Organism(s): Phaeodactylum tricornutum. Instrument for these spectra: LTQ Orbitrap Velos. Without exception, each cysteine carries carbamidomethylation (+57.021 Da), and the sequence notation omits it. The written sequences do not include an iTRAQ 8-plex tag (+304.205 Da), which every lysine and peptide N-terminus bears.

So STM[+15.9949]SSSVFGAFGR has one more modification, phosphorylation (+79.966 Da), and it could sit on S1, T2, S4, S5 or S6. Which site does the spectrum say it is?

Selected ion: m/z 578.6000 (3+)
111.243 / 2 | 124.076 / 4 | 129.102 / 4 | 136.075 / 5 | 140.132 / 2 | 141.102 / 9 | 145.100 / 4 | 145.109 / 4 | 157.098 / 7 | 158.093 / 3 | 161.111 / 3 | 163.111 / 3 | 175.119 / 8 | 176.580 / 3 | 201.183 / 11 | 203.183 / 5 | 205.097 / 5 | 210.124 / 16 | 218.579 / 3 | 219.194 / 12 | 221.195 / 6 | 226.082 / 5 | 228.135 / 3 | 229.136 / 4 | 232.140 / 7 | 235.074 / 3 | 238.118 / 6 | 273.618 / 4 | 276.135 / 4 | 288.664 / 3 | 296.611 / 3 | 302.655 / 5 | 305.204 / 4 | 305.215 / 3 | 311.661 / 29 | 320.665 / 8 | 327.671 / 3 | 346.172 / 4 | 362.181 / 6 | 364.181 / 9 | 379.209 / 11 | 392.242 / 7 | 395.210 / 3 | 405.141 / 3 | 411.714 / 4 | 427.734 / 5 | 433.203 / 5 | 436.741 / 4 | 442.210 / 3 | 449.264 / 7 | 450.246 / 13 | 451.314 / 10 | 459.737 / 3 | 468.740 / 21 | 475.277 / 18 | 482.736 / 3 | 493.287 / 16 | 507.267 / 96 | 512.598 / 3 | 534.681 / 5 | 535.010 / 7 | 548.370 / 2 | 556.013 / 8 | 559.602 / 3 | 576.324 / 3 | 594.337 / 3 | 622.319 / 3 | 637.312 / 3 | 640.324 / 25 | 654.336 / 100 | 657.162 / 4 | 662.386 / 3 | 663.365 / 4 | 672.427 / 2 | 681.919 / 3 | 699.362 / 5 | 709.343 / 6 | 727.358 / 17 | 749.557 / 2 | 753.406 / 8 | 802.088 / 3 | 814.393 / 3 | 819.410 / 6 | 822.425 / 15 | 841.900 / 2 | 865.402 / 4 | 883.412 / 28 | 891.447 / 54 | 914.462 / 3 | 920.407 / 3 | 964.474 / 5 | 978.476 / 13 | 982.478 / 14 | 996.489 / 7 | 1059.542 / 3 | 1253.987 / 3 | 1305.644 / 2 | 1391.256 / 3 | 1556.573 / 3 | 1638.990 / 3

It sits on S6: STM[+15.9949]SSS[+79.9663]VFGAFGR. The modification must be on S6, not on S5, to fit b5 at 814.393 and y8 at 920.407. S6 accounts for b4 at 727.358, b5 at 814.393 and y8 at 920.407, which S4 cannot do. Ion(s) b2 at 493.287, b3 at 640.324 and b4 at 727.358: match for S6, no match for T2.

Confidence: firm
Peak labels: 158.09 -> y1-NH3, 175.12 -> y1, 205.10 -> int(FG), 232.14 -> y2, 235.07 -> int(M[+15.9949]S), 276.14 -> int(FGA), 305.22 -> whole tag, 327.67 -> y6^2, 362.18 -> y3-NH3, 379.21 -> y3, 392.24 -> b1, 411.71 -> y8-H3PO4^2, 450.25 -> y4, 475.28 -> b2-H2O, 493.29 -> b2, 507.27 -> y5, 576.32 -> b3-CH4SO, 622.32 -> b3-H2O, 637.31 -> y6-NH3, 640.32 -> b3, 654.34 -> y6, 663.37 -> b4-CH4SO, 699.36 -> a4, 709.34 -> b4-H2O, 727.36 -> b4, 753.41 -> y7, 814.39 -> b5, 822.43 -> y8-H3PO4, 883.41 -> b6-H3PO4, 920.41 -> y8, 982.48 -> b7-H3PO4, 996.49 -> y10-H3PO4